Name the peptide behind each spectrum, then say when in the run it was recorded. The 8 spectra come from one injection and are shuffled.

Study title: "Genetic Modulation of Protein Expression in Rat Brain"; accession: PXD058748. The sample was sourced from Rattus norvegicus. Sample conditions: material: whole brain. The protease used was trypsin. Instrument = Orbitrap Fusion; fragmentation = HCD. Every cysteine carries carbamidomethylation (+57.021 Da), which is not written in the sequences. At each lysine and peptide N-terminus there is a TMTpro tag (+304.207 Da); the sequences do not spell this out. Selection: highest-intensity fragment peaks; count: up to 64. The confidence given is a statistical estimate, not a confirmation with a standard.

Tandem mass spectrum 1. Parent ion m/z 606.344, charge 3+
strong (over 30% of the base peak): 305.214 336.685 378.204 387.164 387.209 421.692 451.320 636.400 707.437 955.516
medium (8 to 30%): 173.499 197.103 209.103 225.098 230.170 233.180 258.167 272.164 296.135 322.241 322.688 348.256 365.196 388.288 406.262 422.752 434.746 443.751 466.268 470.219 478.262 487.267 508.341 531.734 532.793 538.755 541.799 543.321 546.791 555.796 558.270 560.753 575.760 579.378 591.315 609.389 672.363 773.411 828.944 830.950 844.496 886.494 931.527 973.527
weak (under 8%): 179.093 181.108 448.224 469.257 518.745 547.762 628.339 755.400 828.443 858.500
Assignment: THETLSHAGQK (0.99)
Interpreted peaks:
int HA-CO	181.108
int SH-CO	197.103
int HA	209.103
int SH	225.098
b2++	272.164
int SHA	296.135
tag ion	305.214
b3++	336.685
b4-H2O++	378.204
b4++	387.209
b1	406.262
y5++	422.752
b5-H2O++	434.746
b5++	443.751
y1	451.320
y6++	466.268
b6-H2O++	478.262
b6++	487.267
b2	543.321
b7-H2O++	546.791
b7++	555.796
y2	579.378
b8++	591.315
y3	636.400
b3	672.363
y4	707.437
b4-H2O	755.400
b4	773.411
y5	844.496
a5	858.500
b5	886.494
y6	931.527
b6-H2O	955.516
b6	973.527
Eluted at 14.9 min

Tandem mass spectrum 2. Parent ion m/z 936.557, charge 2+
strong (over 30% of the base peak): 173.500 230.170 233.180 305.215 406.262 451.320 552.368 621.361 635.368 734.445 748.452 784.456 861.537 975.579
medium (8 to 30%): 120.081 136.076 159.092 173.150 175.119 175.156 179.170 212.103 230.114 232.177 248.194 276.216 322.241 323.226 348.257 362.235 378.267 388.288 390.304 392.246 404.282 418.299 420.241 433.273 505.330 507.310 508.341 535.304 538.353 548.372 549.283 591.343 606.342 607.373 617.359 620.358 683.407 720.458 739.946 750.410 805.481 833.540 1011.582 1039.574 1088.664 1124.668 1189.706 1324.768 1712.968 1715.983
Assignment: TTQIINITMTK (0.99)
Interpreted peaks:
int TQ-H2O	212.103
int TQ	230.114
tag ion	305.215
a1	378.267
b1	406.262
y1	451.320
b2	507.310
y2	552.368
a3	607.373
b3-H2O	617.359
b3	635.368
y3	683.407
a4	720.458
b4	748.452
y4	784.456
a5	833.540
b5	861.537
b6	975.579
y6	1011.582
b7	1088.664
y7	1124.668
b8	1189.706
Eluted at 80.6 min

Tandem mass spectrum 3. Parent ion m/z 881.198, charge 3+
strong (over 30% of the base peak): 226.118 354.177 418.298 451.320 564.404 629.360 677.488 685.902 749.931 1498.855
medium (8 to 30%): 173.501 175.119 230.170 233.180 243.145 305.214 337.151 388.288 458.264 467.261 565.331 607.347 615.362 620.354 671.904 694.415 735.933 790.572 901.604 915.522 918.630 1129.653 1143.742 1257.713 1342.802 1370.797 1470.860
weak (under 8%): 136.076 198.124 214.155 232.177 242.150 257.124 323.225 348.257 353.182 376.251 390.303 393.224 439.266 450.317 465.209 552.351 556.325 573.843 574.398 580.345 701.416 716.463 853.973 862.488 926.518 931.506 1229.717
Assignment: LRPEDITQIQPQQLLLK (0.99)
Interpreted peaks:
int QP-CO	198.124
int QI-CO	214.155
int QP	226.118
int QI	242.150
int QQ	257.124
tag ion	305.214
int QPQ	354.177
a1	390.303
b1	418.298
y1	451.320
b5++	458.264
int QIQP	467.261
b7-H2O++	556.325
y2	564.404
b7++	565.331
b2	574.398
int PQQLL	580.345
b8-H2O++	620.354
b8++	629.360
y3	677.488
b9++	685.902
b10++	749.931
y4	790.572
b12-NH3++	853.973
b12++	862.488
y5-NH3	901.604
b5	915.522
y5	918.630
b13++	926.518
b7	1129.653
y7	1143.742
a8	1229.717
b8	1257.713
a9	1342.802
b9	1370.797
a10	1470.860
b10	1498.855
Eluted at 92.4 min

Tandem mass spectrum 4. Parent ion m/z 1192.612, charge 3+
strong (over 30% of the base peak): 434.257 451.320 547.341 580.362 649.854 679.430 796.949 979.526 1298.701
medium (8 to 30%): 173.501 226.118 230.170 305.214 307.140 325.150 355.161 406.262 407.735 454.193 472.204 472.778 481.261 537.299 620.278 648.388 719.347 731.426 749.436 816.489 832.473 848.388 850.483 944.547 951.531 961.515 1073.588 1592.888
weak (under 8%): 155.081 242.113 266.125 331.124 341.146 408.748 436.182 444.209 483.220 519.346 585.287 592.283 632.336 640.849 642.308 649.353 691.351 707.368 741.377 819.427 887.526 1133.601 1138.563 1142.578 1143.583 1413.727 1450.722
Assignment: EITTTEPGSTEIGVSDQLDPQEGAHVEK (0.99)
Interpreted peaks:
int PG	155.081
int PQ	226.118
int PGS	242.113
int GAH	266.125
tag ion	305.214
int SDQ	331.124
int DPQ	341.146
int PQE	355.161
a1	406.262
y4++	408.748
b1	434.257
int SDQL	444.209
y1	451.320
int DQLD	472.204
y6++	472.778
int PQEGA	483.220
a2	519.346
y7++	537.299
b2	547.341
y2	580.362
int PGSTEI	585.287
int PQEGAH	620.278
y9-H2O++	640.849
b3	648.388
y9++	649.854
y3	679.430
y10++	707.368
b4-H2O	731.426
b4	749.436
y4	816.489
y12-NH3++	819.427
b5-H2O	832.473
b5	850.483
y5	887.526
y6	944.547
a6	951.531
b6-H2O	961.515
b6	979.526
y7	1073.588
b8	1133.601
y9	1298.701
y10	1413.727
b11	1450.722
Eluted at 64.2 min

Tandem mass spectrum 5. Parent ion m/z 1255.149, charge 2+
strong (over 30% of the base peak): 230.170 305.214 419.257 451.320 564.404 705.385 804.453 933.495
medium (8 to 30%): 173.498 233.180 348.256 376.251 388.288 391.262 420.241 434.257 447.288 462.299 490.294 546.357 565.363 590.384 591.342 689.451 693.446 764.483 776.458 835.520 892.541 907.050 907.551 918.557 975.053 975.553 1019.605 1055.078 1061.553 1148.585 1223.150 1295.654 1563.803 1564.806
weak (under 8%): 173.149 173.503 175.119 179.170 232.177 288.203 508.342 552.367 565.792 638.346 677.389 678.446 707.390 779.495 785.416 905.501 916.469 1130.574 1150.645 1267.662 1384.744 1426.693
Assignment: NATNVEQSFMTM[+15.9949]AAEIK (0.85); NATNVEQSFM[+15.9949]TMAAEIK (0.15)
Interpreted peaks (first sequence):
tag ion	305.214
a1	391.262
b1	419.257
y1	451.320
a2	462.299
b2	490.294
y2	564.404
b3	591.342
a4	677.389
y3	693.446
b4	705.385
y4	764.483
a5	776.458
b5	804.453
y5	835.520
a6	905.501
b6-NH3	916.469
y6-CH4SO	918.557
b6	933.495
y7-CH4SO	1019.605
b7	1061.553
b8-H2O	1130.574
b8	1148.585
y8-CH4SO	1150.645
precursor-CH4SO++	1223.150
a9	1267.662
b9	1295.654
y10-CH4SO	1384.744
b10	1426.693
Eluted at 89.7 min

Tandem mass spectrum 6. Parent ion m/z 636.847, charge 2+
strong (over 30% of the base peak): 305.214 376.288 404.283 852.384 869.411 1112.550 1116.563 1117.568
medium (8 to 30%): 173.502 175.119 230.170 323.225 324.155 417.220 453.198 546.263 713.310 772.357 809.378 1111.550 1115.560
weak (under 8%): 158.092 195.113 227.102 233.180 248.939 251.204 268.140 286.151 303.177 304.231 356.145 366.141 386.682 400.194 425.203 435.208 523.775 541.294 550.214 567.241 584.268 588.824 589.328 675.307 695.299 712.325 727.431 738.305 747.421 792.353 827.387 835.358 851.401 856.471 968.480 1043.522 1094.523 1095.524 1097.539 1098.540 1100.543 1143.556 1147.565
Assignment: VPPEENQR (0.99)
Interpreted peaks:
y1-NH3	158.092
y1	175.119
int PP	195.113
int PE	227.102
y2-NH3	286.151
y2	303.177
tag ion	305.214
int PPE	324.155
int PEE	356.145
a1	376.288
y6++	386.682
y3-NH3	400.194
b1	404.283
y3	417.220
y7++	435.208
int PPEE	453.198
y4	546.263
int PPEEN	567.241
y5	675.307
int PPEENQ	695.299
b4	727.431
y6	772.357
y7-H2O	851.401
y7-NH3	852.384
b5	856.471
y7	869.411
Eluted at 15.6 min

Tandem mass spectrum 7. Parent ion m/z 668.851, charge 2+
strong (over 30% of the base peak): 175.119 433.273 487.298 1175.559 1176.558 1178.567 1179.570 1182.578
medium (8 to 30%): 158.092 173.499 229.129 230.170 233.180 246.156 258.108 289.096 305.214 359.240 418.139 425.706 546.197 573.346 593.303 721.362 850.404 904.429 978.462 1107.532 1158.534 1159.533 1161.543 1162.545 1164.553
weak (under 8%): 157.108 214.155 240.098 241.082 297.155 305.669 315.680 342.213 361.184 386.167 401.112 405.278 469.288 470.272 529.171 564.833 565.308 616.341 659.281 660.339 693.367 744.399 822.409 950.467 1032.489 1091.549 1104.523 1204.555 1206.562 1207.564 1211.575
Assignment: QCQEQIAR (0.99)
Interpreted peaks:
y1-H2O	157.108
y1-NH3	158.092
y1	175.119
y2-NH3	229.129
y2	246.156
tag ion	305.214
y3-NH3	342.213
y3	359.240
int QEQ	386.167
a1	405.278
int CQE	418.139
b1	433.273
y4-H2O	469.288
y4-NH3	470.272
y4	487.298
int CQEQ	546.197
a2	565.308
b2	593.303
y5	616.341
precursor-NH3++	660.339
a3	693.367
b3	721.362
y6	744.399
a4	822.409
b4	850.404
y7	904.429
a5	950.467
b5	978.462
b6	1091.549
Eluted at 13.6 min

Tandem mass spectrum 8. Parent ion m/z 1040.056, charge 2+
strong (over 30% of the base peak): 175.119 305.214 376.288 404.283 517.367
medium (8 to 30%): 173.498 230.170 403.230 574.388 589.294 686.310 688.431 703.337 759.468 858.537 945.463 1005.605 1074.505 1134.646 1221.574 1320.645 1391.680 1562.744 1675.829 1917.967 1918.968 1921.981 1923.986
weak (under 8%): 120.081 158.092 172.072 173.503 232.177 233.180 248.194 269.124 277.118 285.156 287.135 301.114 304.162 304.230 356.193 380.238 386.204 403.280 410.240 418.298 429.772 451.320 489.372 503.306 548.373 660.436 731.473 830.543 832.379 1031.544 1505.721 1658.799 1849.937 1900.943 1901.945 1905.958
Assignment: VLGNAVFELENGEVER (0.99)
Interpreted peaks:
immonium F	120.081
y1-NH3	158.092
int GN	172.072
y1	175.119
int FE	277.118
int LGN	285.156
y2-NH3	287.135
int ENG	301.114
y2	304.162
tag ion	305.214
int LGNA	356.193
a1	376.288
y3-NH3	386.204
y3	403.230
b1	404.283
a2	489.372
b2	517.367
b3	574.388
y5	589.294
a4	660.436
y6-NH3	686.310
b4	688.431
y6	703.337
a5	731.473
b5	759.468
a6	830.543
y7	832.379
b6	858.537
y8	945.463
b7	1005.605
precursor-NH3++	1031.544
y9	1074.505
b8	1134.646
y10	1221.574
y11	1320.645
y12	1391.680
y13	1505.721
y14	1562.744
y15-NH3	1658.799
y15	1675.829
Eluted at 91.7 min